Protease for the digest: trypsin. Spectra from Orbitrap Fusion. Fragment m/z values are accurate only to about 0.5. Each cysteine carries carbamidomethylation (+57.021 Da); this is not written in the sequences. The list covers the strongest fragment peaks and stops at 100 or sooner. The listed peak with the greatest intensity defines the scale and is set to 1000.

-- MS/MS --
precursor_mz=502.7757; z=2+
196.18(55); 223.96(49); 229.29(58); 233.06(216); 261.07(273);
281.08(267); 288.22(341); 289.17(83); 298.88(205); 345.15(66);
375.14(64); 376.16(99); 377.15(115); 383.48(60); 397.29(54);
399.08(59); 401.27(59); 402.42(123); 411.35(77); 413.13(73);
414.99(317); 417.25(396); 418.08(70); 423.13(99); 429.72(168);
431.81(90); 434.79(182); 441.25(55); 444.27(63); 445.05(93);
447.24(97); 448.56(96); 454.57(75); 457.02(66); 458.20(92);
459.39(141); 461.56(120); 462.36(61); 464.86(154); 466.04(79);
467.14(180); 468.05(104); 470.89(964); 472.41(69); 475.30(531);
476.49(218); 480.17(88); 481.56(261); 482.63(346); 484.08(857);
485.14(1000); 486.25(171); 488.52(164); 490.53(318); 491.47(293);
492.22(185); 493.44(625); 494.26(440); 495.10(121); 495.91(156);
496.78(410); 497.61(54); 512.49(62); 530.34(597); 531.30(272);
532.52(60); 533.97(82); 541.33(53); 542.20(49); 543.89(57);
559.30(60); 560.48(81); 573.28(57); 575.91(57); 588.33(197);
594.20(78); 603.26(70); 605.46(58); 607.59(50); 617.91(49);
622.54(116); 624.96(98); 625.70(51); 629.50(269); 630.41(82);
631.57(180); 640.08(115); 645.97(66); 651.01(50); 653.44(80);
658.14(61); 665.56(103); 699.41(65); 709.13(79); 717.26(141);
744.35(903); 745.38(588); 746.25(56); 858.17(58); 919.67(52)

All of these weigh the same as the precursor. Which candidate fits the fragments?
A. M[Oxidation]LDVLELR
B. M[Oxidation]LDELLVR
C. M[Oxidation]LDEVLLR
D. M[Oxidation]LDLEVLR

Answer: A, M[Oxidation]LDVLELR.

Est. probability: 99%
Assigned peaks: y2 at 288.22, y3 at 417.25, y4 at 530.34, y5 at 629.50, y6 at 744.35, b2 at 261.07, b3 at 376.16, b4 at 475.30, b5 at 588.33, b6-H2O at 699.41, a2 at 233.06, a4 at 447.24, precursor-H2O++ at 493.44, y3 isotope at 418.08, b4 isotope at 476.49, y4 isotope at 531.30, y5 isotope at 630.41